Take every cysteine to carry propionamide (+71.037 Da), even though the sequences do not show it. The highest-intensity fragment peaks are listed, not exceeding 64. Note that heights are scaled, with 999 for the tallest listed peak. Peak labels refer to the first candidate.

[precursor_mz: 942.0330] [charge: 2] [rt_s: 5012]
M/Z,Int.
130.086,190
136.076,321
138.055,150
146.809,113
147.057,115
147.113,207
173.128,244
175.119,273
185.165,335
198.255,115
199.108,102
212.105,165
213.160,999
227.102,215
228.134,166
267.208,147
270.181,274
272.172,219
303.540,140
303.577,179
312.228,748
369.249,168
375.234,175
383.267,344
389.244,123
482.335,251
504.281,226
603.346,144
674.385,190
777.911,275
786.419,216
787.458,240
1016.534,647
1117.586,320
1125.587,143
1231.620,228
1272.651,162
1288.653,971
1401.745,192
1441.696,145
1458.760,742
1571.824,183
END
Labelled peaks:
| m/z | ion |
|---|---|
| 175.119 | y1 +R |
| 375.234 | y3 +LS |
| 504.281 | y4 +E |
| 603.346 | y5 +V |
| 674.385 | y6 +A |
| 787.458 | y7 +I |
| 1016.534 | y10 +GGD |
| 1117.586 | y11 +T |
| 1231.620 | y12 +N |
| 1288.653 | y13 +G |
| 1401.745 | y14 +L |
| 1458.760 | y15 +G |
| 1571.824 | y16 +I |
| 786.419 | y16++ |
| 213.160 | b2 +VL |
| 312.228 | b3 +V |
| 482.335 | b5 +IG |
| 777.911 | y16-NH3++ |
| 185.165 | a2 |
| 228.134 | internal GLG |
| 270.181 | internal VIG |
| 383.267 | internal LVIG |
Possible identities:
1. VLVIGLGNTGGDIAVELSR | very strong
Formula: C82H143N23O27
Precursor mass error: -0.5 ppm
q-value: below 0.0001
Protein's organism: Bos taurus
Precursor neutral mass: 1882.051 Da
Order not shown by the fragments: V1-L2, G10-D12, L17-S18

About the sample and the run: The origin of the sample is Bos taurus. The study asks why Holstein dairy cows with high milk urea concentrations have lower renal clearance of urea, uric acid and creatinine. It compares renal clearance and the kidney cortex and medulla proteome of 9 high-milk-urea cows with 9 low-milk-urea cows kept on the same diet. Sample conditions: strain: German Holstein; material: kidney cortex and medulla; medium: total mixed ration, 15% crude protein. Proteolytic enzyme: trypsin. Mass spectrometer: Q Exactive HF.